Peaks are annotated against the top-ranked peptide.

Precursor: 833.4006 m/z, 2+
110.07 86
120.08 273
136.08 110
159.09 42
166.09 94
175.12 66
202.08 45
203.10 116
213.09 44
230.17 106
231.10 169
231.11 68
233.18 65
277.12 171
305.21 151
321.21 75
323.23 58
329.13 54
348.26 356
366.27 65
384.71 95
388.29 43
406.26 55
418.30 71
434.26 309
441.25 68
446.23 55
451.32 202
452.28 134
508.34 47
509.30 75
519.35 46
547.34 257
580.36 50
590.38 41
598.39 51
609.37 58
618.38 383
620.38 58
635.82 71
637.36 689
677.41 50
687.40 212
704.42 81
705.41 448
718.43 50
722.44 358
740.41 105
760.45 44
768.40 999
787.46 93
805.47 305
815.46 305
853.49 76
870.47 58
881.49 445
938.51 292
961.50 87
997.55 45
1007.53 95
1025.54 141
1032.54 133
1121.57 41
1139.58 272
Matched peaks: 166.09 (y1 +F), 452.28 (b1 +(tmtpro)-F), 509.30 (b2 +G), 637.36 (b3 +Q), 768.40 (b4 +M), 881.49 (b5 +L), 938.51 (b6 +G), 1025.54 (b7 +S), 1139.58 (b8 +N), 277.12 (y2-H2O), 1007.53 (b7-H2O), 1121.57 (b8-H2O), 609.37 (a3), 740.41 (a4), 853.49 (a5), 997.55 (a7), 120.08 (immonium F), 305.21 (whole tag)
Suggested sequence: (tmtpro)-FGQMLGSNMTEF - 0.99
PTMs: a TMTpro tag on the N-terminus
Formula: C67[13C]7H113N15[15N]2O22S2
Calculated monoisotopic mass: 1664.7863 Da
Bond coverage: 9 of 11
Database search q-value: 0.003
Neutral mass: 1664.787 Da
Order not fixed by the main ion series: M9-E11

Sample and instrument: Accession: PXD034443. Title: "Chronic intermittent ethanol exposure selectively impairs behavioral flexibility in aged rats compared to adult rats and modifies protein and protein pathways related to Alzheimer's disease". Taxon: Rattus norvegicus. Sample conditions: material: hippocampus; time: aged (70 weeks old at start); tmt mix: ethanol gavage and water gavage rats; fraction: 9. For digestion, trypsin was used. Source instrument: Q Exactive HF.